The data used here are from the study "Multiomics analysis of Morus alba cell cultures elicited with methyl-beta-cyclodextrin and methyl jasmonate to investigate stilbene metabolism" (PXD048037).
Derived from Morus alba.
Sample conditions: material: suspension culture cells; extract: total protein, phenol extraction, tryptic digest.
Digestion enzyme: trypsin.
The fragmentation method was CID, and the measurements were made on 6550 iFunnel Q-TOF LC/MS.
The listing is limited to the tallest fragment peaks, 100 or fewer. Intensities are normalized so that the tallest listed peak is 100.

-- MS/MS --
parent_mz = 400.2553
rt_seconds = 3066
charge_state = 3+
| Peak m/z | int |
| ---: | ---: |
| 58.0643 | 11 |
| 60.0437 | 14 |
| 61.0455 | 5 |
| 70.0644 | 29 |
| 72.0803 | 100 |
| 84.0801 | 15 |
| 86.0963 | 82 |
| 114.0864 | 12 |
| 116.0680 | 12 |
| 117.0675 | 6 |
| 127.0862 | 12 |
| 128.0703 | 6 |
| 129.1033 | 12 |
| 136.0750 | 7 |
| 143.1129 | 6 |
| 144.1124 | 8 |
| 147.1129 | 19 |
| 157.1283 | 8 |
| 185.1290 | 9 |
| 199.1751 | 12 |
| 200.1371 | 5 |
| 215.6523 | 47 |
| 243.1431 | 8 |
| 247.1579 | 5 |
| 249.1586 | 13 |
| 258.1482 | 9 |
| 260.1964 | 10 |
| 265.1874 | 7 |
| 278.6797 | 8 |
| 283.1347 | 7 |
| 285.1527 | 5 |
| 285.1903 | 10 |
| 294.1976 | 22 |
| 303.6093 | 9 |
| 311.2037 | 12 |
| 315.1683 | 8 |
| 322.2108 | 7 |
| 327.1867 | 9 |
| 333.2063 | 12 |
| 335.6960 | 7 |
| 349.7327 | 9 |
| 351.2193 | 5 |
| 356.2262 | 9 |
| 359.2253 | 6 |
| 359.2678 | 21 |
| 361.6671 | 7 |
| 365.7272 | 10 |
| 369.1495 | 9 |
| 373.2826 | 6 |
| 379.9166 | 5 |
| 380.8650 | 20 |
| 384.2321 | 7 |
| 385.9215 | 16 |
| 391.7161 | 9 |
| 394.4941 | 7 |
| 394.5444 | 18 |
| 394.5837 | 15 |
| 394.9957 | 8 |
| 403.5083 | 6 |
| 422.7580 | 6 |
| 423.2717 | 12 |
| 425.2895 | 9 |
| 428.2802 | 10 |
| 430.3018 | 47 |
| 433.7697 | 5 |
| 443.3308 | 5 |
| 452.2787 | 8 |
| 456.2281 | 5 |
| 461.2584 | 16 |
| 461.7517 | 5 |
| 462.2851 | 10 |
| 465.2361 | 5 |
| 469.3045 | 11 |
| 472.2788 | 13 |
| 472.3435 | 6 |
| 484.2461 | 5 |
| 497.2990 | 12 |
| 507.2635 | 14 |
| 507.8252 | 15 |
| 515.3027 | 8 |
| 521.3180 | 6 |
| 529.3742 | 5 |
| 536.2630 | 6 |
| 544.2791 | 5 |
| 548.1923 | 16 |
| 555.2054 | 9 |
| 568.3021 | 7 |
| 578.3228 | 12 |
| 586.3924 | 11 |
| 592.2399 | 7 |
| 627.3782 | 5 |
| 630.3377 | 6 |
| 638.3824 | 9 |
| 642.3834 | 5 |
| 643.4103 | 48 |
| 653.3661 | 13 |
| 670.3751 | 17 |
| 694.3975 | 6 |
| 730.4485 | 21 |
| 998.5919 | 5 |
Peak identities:
147.1129	y1 +K
260.1964	y2 +I
359.2678	y3 +V
430.3018	y4 +A
215.6523	y4(2+)
529.3742	y5 +V
265.1874	y5(2+)
586.3924	y6 +G
643.4103	y7 +G
322.2108	y7(2+)
730.4485	y8 +S
365.7272	y8(2+)
507.8252	y10(2+) +K(carb)L
185.1290	b2 +IA
356.2262	b3 +K(carb)
469.3045	b4 +L
278.6797	b5(2+) +S
670.3751	b7 +GG
335.6960	b7(2+)
129.1033	y1-H2O
285.1903	y6-NH3(2+)
452.2787	b4-NH3
653.3661	b7-NH3
327.1867	b7-NH3(2+)
394.5837	parent-NH3(3+)
243.1431	int AK(carb)
315.1683	int LSGG
60.0437	S immonium
72.0803	V immonium
84.0801	K-NH3 immonium
86.0963	L/I immonium
Likeliest peptide: IAK(carb)LSGGVAVIK, probability 0.45; alternatively LAK(carb)LSGGVAVLK, probability 0.45